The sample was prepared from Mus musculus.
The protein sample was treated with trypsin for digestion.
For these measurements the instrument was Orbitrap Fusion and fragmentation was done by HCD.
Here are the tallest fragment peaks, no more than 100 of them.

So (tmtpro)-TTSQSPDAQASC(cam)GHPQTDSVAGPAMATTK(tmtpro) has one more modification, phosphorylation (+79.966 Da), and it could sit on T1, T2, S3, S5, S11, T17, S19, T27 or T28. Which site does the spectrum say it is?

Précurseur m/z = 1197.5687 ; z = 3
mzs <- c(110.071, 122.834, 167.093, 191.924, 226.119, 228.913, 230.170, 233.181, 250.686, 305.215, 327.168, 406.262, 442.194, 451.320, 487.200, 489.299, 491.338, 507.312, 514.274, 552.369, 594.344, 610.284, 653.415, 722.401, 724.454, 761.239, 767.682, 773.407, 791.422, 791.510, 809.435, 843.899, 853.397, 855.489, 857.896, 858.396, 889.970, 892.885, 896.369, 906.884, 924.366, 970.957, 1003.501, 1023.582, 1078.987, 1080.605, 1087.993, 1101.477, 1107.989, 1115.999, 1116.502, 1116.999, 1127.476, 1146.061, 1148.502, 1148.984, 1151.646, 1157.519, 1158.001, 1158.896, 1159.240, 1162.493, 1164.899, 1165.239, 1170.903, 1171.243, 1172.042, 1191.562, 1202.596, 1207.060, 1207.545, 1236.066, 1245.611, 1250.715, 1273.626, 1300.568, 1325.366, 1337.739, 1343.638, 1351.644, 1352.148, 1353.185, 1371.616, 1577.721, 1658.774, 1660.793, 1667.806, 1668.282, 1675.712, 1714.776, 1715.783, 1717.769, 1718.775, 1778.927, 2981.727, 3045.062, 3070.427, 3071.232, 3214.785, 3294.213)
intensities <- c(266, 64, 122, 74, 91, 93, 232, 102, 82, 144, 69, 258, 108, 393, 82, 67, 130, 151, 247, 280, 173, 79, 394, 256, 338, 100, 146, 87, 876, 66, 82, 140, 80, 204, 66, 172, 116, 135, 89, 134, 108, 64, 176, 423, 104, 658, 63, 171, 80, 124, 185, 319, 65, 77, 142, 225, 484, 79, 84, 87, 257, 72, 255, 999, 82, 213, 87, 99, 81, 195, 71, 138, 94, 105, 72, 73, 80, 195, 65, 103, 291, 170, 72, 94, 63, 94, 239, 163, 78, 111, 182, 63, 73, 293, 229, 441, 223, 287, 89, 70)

Placement on S5 fits b3 at 594.344 and b4 at 722.401; placement on S3 does not. When tested against b2 at 507.312, b3 at 594.344 and b4 at 722.401, the placement at S5 holds and the placement at T2 does not. The assignment to S5 agrees with b1 at 406.262, b3 at 594.344 and b4 at 722.401, while the assignment to T1 does not. The residue carrying it is S5: (tmtpro)-TTSQS(ph)PDAQASC(cam)GHPQTDSVAGPAMATTK(tmtpro).

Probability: 99%
Assigned peaks:
prec-H3PO4+++ 13C 1165.239
b5-H3PO4 791.422
y8 1080.605
y9 1151.646
y7 1023.582
y3 653.415
y1 451.320
y4 724.454
y15 1778.927
y24++ 13C 1352.148
y2 552.369
immonium H 110.071
b1 406.262
b4 722.401
prec-H3PO4+++ 1164.899
y5 855.489
b21-H3PO4++ 1207.060
y11 1337.739
b14-H3PO4 13C 1715.783
b7-H3PO4 1003.501
b3 594.344
b7 1101.477
b2 507.312
tag ion 305.215
b14++ 906.884
y15++ 889.970
b14-H3PO4 1714.776
internal-PQTD 442.194
y10 1250.715
y24++ 1351.644
prec-H2O+++ 1191.562
b13-H3PO4 1577.721
y22++ 1245.611
internal-PQ 226.119
b9-H3PO4 1202.596
b13 1675.712
y20++ 1146.061
b9 1300.568
b10 1371.616
b10-H3PO4 1273.626
internal-PQT 327.168
b2-H2O 489.299
b14-H3PO4++ 857.896
b18++ 1127.476